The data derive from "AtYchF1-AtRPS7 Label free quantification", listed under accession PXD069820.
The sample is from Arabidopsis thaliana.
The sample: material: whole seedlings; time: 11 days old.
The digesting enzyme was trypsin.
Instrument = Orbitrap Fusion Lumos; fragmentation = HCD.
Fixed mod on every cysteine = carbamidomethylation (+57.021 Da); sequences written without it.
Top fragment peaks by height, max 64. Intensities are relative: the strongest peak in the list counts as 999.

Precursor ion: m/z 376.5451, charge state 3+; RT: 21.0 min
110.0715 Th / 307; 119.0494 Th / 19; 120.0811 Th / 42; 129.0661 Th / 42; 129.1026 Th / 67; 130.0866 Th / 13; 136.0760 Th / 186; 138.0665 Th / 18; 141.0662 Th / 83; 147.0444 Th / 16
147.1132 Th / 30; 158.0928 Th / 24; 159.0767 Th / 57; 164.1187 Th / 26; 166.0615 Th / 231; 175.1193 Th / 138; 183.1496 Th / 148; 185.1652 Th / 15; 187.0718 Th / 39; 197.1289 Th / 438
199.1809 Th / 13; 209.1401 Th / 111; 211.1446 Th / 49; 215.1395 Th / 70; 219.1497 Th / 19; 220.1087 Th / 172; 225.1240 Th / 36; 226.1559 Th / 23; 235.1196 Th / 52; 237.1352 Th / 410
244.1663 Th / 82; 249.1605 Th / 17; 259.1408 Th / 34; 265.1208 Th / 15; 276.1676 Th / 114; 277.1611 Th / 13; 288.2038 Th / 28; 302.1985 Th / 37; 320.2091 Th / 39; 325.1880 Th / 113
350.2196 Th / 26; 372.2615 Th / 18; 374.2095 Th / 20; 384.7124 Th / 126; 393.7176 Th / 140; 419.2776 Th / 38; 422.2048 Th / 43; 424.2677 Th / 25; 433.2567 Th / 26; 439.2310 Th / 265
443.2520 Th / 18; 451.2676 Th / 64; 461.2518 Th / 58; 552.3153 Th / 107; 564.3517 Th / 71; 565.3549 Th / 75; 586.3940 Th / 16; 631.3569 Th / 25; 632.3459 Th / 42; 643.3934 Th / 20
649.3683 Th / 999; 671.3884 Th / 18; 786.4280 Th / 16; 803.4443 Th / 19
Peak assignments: 649.3683 [y5+]; 237.1352 [int(VH)]; 110.0715 [imm H]; 439.2310 [y3+]; 136.0760 [imm Y]; 183.1496 [int(PI-CO)]; 393.7176 [y6++]; 175.1193 [y1+]; 384.7124 [y6-H2O++]; 276.1676 [y2+]; 325.1880 [y5++]; 209.1401 [int(VH-CO)]; 552.3153 [y4+]; 215.1395 [a2+]; 461.2518 [b4-H2O+]; 235.1196 [int(HP)]; 211.1446 [int(PI)]; 422.2048 [y3-NH3+]; 632.3459 [y5-NH3+]; 225.1240 [b2-H2O+]; 259.1408 [y2-NH3+]; 350.2196 [int(LVH)]; 631.3569 [y5-H2O+]; 158.0928 [y1-NH3+]; 374.2095 [int(PIY)]; 443.2520 [y7++]; 671.3884 [b6-H2O+]; 786.4280 [y6+]; 265.1208 [int(YT)]
Candidate sequences:
  ELVHPIYTR: 0.99
Mods: none | Formula: C52H82N14O14 | Theoretical neutral mass: 1126.6135 Da | Matched intensity: 66% | Species: Arabidopsis thaliana